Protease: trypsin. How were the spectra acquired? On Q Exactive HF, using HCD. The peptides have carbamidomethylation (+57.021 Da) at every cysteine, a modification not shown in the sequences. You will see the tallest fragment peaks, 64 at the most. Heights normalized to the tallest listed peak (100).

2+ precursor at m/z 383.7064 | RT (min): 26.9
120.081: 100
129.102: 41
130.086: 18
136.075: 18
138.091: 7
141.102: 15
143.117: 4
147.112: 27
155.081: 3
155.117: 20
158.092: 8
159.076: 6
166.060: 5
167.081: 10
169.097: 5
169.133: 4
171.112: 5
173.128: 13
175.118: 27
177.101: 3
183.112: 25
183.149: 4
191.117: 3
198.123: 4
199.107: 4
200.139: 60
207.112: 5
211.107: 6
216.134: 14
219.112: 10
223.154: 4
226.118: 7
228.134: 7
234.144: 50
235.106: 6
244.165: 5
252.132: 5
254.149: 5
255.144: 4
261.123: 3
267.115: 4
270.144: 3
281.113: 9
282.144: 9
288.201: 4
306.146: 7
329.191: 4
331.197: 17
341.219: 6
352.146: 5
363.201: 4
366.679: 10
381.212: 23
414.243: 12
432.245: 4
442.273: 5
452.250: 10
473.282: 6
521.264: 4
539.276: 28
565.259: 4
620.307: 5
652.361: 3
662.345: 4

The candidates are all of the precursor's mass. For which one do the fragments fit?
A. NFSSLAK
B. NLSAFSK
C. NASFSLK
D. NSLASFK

Choice B (NLSAFSK).

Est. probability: 99%
Assignments: imm. F 120.081, y1-H2O 129.102, y1-NH3 130.086, y1 147.112, int(SA) 159.076, int(AF-CO) 191.117, a2 200.139, int(FS-CO) 207.112, b2-NH3 211.107, y2-H2O 216.134, int(AF) 219.112, b2 228.134, y2 234.144, int(FS) 235.106, y5²⁺ 270.144, int(SAF) 306.146, y3-H2O 363.201, y3 381.212, y4 452.250, y5 539.276, b6 620.307, y6 652.361